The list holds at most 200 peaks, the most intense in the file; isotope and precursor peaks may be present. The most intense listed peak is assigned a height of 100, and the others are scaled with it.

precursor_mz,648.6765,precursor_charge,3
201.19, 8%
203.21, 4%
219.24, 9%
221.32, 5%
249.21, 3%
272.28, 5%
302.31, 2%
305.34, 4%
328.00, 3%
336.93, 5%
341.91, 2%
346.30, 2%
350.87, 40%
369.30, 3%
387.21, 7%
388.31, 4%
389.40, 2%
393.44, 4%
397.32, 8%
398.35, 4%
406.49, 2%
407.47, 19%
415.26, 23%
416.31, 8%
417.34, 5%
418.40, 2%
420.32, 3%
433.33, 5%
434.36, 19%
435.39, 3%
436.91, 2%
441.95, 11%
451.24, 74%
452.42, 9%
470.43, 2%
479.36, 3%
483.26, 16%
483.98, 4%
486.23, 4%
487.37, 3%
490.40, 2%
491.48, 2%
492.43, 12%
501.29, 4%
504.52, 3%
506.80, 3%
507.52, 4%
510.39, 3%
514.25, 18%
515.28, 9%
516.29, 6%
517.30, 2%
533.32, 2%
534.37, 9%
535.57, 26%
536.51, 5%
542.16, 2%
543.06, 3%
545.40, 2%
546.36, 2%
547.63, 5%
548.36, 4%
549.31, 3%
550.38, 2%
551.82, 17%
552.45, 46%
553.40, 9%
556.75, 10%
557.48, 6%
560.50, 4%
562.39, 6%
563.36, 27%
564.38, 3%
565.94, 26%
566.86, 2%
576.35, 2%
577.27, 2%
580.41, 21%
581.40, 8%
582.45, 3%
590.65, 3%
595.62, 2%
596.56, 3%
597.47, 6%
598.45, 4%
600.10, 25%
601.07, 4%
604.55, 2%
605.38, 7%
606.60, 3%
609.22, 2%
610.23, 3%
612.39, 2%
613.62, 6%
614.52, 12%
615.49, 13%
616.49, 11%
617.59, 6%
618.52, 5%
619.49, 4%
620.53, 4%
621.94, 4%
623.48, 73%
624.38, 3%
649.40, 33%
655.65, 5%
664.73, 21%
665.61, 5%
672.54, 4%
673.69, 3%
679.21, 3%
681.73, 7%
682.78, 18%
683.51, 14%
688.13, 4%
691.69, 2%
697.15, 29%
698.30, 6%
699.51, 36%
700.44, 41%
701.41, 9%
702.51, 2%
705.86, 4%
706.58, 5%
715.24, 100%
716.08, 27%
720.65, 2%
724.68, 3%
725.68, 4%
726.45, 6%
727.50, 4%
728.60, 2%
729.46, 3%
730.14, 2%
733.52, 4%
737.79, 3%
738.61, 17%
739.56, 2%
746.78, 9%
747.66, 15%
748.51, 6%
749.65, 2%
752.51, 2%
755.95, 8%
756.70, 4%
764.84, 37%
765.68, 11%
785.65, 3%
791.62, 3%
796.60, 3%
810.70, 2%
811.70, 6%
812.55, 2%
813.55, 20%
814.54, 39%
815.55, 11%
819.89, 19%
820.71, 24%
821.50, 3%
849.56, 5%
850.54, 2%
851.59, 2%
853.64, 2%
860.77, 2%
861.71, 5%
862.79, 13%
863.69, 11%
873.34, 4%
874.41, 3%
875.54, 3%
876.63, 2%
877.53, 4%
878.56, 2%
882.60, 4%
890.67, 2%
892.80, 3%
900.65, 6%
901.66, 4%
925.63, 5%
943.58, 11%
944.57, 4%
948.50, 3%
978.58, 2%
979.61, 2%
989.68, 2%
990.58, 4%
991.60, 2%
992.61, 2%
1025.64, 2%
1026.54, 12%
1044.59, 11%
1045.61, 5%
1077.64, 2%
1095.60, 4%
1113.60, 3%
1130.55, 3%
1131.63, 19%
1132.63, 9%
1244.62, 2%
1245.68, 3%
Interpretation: [+304.2054]-EEHLSTEDFTK[+304.2054], 99%
PTMs: an iTRAQ 8-plex tag on the N-terminus and an iTRAQ 8-plex tag on K11 | Elemental formula: C71[13C]14H134N20[15N]2O29 | Calculated mass: 1943.0097 Da | Share of listed intensity explained: 29% | Bonds covered: 10 of 10 | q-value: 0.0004 | Source protein: Villin-1 (Vil1, A6JVU7) | Location: 790-800 | Measured neutral mass: 1943.008 Da
Annotation: 350.87 [b3++]; 407.47 [b4++]; 434.36 [b1+]; 435.39 [b1+ 13C]; 441.95 [b5-H2O++]; 492.43 [b6-H2O++]; 552.45 [y2+]; 553.40 [y2+ 13C]; 563.36 [b2+]; 564.38 [b2+ 13C]; 565.94 [b7++]; 697.15 [b9++]; 699.51 [y3+]; 700.44 [b3+]; 701.41 [b3+ 13C]; 738.61 [b10-H2O++]; 747.66 [b10++]; 813.55 [b4+]; 814.54 [y4+]; 815.55 [y4+ 13C]; 943.58 [y5+]; 944.57 [y5+ 13C]; 1044.59 [y6+]; 1045.61 [y6+ 13C]; 1130.55 [b7+]; 1131.63 [y7+]; 1132.63 [y7+ 13C]; 1245.68 [b8+]

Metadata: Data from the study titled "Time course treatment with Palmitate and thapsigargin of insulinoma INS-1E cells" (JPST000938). The sample is from Rattus rattus. Sample details: material: INS-1E insulinoma cells; strain: INS-1E. The proteins were cleaved with trypsin. Note that the data were acquired on LTQ Orbitrap Velos with CID fragmentation. Fragment m/z values are accurate only to about 0.5.